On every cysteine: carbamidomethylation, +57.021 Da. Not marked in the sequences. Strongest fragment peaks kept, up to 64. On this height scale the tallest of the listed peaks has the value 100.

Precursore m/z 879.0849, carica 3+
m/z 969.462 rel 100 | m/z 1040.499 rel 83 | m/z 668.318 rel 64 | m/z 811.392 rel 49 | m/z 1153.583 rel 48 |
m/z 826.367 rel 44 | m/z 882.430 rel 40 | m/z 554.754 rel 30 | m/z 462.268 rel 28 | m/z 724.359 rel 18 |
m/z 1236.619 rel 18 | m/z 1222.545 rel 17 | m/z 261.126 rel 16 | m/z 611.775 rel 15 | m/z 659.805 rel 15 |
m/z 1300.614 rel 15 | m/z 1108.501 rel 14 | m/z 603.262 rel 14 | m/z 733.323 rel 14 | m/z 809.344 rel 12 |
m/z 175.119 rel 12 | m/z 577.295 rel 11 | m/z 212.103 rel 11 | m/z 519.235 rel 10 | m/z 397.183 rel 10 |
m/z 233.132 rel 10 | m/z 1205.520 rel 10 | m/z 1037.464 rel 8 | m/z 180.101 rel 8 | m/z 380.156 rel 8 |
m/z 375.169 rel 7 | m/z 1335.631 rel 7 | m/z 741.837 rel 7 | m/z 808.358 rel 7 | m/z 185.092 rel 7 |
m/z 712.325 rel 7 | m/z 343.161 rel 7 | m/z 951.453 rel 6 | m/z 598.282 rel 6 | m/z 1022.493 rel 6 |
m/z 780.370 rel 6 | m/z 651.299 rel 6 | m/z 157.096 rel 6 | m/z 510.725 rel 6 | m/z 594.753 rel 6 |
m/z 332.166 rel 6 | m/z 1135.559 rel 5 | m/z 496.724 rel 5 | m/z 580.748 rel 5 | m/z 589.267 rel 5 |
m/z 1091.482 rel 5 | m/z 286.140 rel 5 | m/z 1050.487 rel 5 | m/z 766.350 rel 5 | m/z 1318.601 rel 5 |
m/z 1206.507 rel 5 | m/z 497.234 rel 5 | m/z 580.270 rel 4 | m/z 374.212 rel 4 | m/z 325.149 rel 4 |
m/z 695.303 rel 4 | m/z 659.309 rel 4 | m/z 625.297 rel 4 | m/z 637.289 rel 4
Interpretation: SPTGPGTNNPNANLM[Oxidation]LASASFDSTVR, 0.95
Modifications: oxidation on M15 | Formula: C109H175N33O41S | Theoretical neutral mass: 2634.2344 Da | Precursor mass error: -0.6 ppm | Matched intensity: 73% | Source protein: F-box-like/WD repeat-containing protein TBL1XR1 (Tbl1xr1, Q8BHJ5) | Position in protein: 400-425 | Protein's organism: Mus musculus | Neutral mass: 2634.233 Da | Termini: one end was not made by the enzyme
Fragment annotation: 175.119 -> y1+, 462.268 -> y4+, 577.295 -> y5+, 724.359 -> y6+, 811.392 -> y7+, 882.430 -> y8+, 969.462 -> y9+, 1040.499 -> y10+, 1153.583 -> y11+, 1300.614 -> y12+, 185.092 -> b2+, 286.140 -> b3+, 343.161 -> b4+, 497.234 -> b6+, 598.282 -> b7+, 712.325 -> b8+, 826.367 -> b9+, 1037.464 -> b11+, 1108.501 -> b12+, 1222.545 -> b13+, 1335.631 -> b14+, 951.453 -> y9-H2O+, 1022.493 -> y10-H2O+, 1236.619 -> y12-CH4SO+, 325.149 -> b4-H2O+, 580.270 -> b7-H2O+, 695.303 -> b8-NH3+, 808.358 -> b9-H2O+, 809.344 -> b9-NH3+, 1091.482 -> b12-NH3+, 1205.520 -> b13-NH3+, 1318.601 -> b14-NH3+, 157.096 -> a2+, 212.103 -> internal NP, 233.132 -> internal LM[Oxidation]-CO, 261.126 -> internal LM[Oxidation], 332.166 -> internal M[Oxidation]LA, 374.212 -> internal LM[Oxidation]L, 375.169 -> internal NLM[Oxidation], 397.183 -> internal NPNA

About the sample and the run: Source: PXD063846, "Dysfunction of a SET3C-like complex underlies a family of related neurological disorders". The biological source of the sample is Mus musculus. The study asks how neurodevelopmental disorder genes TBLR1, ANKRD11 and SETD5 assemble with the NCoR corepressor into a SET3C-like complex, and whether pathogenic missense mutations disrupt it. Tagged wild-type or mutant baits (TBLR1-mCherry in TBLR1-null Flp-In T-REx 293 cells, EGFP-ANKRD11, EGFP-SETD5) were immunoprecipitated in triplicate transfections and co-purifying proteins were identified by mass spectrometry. Sample details: strain: Flp-In T-REx 293; material: cells; genotype: TBLR1 knockout; treatment: bait: wild-type TBLR1-mCherry. Enzymatic digestion was performed using trypsin. Peptides were fragmented with HCD.